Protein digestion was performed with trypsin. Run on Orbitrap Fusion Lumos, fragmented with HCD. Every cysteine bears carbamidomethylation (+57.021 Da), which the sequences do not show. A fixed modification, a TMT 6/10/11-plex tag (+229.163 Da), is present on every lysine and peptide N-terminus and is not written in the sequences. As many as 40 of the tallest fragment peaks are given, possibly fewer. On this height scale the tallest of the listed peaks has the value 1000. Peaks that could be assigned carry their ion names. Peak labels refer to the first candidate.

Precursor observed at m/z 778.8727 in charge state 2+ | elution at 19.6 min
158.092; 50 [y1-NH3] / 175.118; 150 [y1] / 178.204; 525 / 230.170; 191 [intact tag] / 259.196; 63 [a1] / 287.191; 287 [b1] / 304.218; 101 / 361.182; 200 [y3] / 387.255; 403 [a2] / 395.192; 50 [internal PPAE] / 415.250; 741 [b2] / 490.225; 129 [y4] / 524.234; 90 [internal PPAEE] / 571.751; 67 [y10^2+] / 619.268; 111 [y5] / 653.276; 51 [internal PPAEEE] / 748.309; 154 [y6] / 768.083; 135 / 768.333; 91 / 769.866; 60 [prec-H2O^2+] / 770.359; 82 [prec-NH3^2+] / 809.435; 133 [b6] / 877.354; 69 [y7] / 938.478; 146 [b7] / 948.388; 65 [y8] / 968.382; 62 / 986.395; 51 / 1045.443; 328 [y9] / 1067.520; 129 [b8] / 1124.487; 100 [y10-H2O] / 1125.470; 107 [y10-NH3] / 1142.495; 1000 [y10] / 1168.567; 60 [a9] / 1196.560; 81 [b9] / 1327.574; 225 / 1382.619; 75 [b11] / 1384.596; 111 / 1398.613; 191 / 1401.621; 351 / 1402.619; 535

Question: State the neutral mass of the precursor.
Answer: 1555.731 Da = 2 × (m/z − 1.00728).

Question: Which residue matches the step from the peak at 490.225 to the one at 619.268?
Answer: The gap comes to 129.043. The residue that fits is glutamate (E), residue mass 129.043.

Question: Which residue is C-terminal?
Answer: R = arginine.

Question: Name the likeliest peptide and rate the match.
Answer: GQPPAEEEEGER (confidence 99%)

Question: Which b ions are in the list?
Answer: b1, b2, b6, b7, b8, b9 and b11.

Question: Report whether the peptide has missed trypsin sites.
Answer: It has none.

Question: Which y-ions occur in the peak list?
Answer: y1, y3, y4, y5, y6, y7, y8, y9 and y10.

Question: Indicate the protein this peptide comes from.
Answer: Zinc finger CCCH domain-containing protein 4 (Zc3h4, Q6ZPZ3), residues 926 to 937.